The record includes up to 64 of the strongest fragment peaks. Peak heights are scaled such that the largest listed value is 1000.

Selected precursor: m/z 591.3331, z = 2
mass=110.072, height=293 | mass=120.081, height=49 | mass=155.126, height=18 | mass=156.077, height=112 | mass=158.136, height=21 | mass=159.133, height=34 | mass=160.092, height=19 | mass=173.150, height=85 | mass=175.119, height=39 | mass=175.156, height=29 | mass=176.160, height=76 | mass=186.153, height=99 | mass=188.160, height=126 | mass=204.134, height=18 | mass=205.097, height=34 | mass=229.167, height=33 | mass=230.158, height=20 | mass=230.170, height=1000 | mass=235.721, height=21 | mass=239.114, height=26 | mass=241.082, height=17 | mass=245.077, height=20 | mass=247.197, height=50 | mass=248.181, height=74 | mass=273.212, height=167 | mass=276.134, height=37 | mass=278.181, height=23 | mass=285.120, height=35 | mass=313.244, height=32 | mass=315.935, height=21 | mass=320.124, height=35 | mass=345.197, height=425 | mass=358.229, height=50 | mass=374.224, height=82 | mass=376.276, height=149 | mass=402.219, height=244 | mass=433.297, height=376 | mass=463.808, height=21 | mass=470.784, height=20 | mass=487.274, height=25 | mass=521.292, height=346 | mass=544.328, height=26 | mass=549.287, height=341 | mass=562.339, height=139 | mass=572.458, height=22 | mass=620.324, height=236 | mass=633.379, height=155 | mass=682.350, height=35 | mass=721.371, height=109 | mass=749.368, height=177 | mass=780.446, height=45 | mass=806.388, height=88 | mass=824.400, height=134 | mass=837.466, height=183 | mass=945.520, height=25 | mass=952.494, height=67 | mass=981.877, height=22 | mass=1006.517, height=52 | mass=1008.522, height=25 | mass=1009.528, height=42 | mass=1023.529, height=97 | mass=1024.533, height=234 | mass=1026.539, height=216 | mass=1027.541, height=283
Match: [+229.1629]-DGFAEGK[+229.1629]
How sure: 0.99
Modifications: a TMT 6/10/11-plex tag on the N-terminus and a TMT 6/10/11-plex tag on K7; Molecular formula: C47[13C]8H86N10[15N]2O16; Monoisotopic mass: 1180.6494 Da; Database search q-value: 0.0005; Neutral mass: 1180.652 Da
Marked peaks:
120.081	imm F
205.097	int GF
230.170	cleaved tag
276.134	int GFA
345.197	b1
374.224	a2
376.276	y1
402.219	b2
433.297	y2
521.292	a3
544.328	y3-18
549.287	b3
562.339	y3
620.324	b4
633.379	y4
721.371	a5
749.368	b5
780.446	y5
806.388	b6
837.466	y6

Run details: The sample comes from Lathyrus oleraceus subsp. oleraceus. Sample conditions: material: seed protein isolate. Proteolytic enzyme: trypsin. The peptide ions were fragmented by HCD; the mass spectrometer was Q Exactive.